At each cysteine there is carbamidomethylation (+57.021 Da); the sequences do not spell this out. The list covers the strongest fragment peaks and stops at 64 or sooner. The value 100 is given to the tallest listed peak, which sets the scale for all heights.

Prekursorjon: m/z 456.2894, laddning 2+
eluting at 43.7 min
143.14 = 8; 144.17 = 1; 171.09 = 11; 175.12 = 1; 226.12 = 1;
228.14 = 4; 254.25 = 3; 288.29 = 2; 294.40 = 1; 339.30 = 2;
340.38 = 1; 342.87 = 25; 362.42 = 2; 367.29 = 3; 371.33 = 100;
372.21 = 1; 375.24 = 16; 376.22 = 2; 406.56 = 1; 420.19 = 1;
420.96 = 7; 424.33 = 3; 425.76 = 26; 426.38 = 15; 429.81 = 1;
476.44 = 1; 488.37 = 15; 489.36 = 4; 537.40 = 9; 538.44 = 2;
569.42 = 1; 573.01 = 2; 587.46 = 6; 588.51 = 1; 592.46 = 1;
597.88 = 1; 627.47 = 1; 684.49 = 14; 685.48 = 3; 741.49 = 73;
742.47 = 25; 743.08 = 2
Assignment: AVGPVLSIR
How sure: secure, 99%
Lower-ranked matches: -
PTMs: none | Calculated mass: 910.5600 Da | Precursor error: +4.7 ppm | Matched intensity: 83% | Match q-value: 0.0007
Peak annotations:
| m/z | ion |
|---|---|
| 288.29 | y2 |
| 375.24 | y3 |
| 488.37 | y4 |
| 587.46 | y5 |
| 684.49 | y6 |
| 342.87 | y6²⁺ |
| 741.49 | y7 |
| 371.33 | y7²⁺ |
| 420.96 | y8²⁺ |
| 171.09 | b2 |
| 228.14 | b3 |
| 424.33 | b5 |
| 537.40 | b6 |
| 362.42 | y7-H2O²⁺ |
| 143.14 | a2 |
| 376.22 | y3 M+1 |
| 489.36 | y4 M+1 |
| 538.44 | b6 M+1 |
| 588.51 | y5 M+1 |
| 685.48 | y6 M+1 |
| 742.47 | y7 M+1 |

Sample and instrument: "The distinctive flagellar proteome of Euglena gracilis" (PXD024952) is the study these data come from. Organism of origin: Euglena gracilis. The sample: strain: Z1; medium: Hutner's medium; material: flagellar fraction. Digest: trypsin. Instrument: LTQ Orbitrap Velos, CID. MS2 resolution: low (0.5 m/z tolerance).